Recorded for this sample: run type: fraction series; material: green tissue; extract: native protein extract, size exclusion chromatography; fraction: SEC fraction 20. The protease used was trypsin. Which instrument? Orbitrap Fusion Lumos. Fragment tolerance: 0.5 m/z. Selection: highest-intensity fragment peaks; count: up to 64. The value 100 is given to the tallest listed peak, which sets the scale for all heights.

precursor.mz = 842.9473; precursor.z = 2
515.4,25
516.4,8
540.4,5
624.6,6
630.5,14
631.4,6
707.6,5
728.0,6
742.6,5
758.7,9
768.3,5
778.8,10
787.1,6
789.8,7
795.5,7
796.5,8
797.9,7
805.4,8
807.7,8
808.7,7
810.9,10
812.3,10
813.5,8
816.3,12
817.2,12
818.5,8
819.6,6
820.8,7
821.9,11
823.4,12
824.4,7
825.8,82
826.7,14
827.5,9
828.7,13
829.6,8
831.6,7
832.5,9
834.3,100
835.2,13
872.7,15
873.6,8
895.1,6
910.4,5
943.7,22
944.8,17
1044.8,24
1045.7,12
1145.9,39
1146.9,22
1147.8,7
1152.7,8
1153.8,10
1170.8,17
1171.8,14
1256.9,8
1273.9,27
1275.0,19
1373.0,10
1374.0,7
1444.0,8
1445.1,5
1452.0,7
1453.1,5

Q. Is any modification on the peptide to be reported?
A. No.

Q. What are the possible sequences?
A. QLAVQTTANQDPLASK [99%]

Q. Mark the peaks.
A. 515.4 y5, 516.4 y5 isotope, 540.4 b5, 624.6 b6-NH3, 630.5 y6, 631.4 y6 isotope, 742.6 b7, 758.7 y7, 795.5 b8-H2O, 796.5 b8-NH3, 834.3 parent-H2O^2+, 872.7 y8, 873.6 y8 isotope, 943.7 y9, 944.8 y9 isotope, 1044.8 y10, 1045.7 y10 isotope, 1145.9 y11, 1146.9 y11 isotope, 1152.7 b11-H2O, 1153.8 b11-NH3, 1170.8 b11, 1171.8 b11 isotope, 1256.9 y12-NH3, 1273.9 y12, 1275.0 y12 isotope, 1373.0 y13, 1374.0 y13 isotope, 1444.0 y14, 1445.1 y14 isotope, 1452.0 b14, 1453.1 b14 isotope

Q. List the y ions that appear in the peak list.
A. y5, y6, y7, y8, y9, y10, y11, y12, y13 and y14.

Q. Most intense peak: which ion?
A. m/z 834.3 is assigned as parent-H2O^2+, that is, the whole peptide after loss of water.